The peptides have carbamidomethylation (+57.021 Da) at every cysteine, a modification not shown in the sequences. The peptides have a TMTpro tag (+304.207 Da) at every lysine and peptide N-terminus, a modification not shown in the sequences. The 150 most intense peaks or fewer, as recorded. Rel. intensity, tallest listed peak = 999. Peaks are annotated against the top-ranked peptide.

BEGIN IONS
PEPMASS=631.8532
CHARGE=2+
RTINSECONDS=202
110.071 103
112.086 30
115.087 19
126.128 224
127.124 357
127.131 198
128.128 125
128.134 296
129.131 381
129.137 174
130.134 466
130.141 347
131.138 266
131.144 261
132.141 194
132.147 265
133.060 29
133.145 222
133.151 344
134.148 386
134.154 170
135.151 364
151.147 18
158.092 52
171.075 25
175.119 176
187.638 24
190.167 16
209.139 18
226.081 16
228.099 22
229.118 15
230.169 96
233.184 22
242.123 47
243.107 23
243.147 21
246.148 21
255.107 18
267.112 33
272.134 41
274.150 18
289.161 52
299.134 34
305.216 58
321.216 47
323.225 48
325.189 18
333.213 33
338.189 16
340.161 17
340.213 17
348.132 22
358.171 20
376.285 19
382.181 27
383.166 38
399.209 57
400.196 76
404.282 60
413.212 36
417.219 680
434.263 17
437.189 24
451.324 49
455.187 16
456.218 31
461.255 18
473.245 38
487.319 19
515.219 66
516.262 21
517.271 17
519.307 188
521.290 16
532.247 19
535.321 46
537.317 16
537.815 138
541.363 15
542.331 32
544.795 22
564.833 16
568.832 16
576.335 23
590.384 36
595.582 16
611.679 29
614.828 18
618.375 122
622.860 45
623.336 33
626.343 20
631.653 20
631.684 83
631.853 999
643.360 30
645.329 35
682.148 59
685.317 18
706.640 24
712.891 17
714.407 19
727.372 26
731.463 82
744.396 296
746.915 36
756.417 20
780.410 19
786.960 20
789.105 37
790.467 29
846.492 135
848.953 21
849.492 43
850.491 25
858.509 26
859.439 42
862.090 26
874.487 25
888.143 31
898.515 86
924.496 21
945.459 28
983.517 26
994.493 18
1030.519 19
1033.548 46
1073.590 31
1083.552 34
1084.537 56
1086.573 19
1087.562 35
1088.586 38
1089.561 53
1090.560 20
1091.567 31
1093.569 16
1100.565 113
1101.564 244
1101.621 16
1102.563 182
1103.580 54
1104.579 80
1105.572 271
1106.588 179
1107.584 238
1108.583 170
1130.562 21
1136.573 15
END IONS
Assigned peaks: 112.086 [imm(R-NH3)], 126.128 [reporter], 127.124 [reporter], 127.131 [reporter], 128.128 [reporter], 128.134 [reporter], 129.131 [reporter], 129.137 [reporter], 130.134 [reporter], 130.141 [reporter], 131.138 [reporter], 131.144 [reporter], 132.141 [reporter], 132.147 [reporter], 133.145 [reporter], 133.151 [reporter], 134.148 [reporter], 134.154 [reporter], 135.151 [reporter], 158.092 [y(1)-NH3], 175.119 [y(1)], 305.216 [tag ion], 376.285 [a(1)], 399.209 [y(3)-H2O], 400.196 [y(3)-NH3], 404.282 [b(1)], 417.219 [y(3)], 515.219 [y(4)-NH3], 519.307 [b(2)], 532.247 [y(4)], 590.384 [a(3)], 618.375 [b(3)], 623.336 [precursor-NH3^2+], 631.853 [precursor^2+], 645.329 [y(5)], 727.372 [y(6)-NH3], 731.463 [b(4)], 744.396 [y(6)], 846.492 [b(5)], 1088.586 [b(7)]
Likeliest peptide: VDVLDNQR (0.40); or VVDLDNQR (0.30); or none of these (0.30)
The order of two neighbouring residues is in doubt.
Observed mass: 1261.692 Da

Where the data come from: Taxon: Homo sapiens. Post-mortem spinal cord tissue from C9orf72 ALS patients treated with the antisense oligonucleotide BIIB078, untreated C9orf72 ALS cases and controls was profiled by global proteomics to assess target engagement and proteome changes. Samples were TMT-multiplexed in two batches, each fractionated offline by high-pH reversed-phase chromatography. Conditions of this sample: run type: fraction series; material: spinal cord tissue; extract: high-pH reversed-phase peptide fraction; fraction: 56. The protein sample was treated with trypsin for digestion. Fragmentation: HCD; instrument: Orbitrap Astral.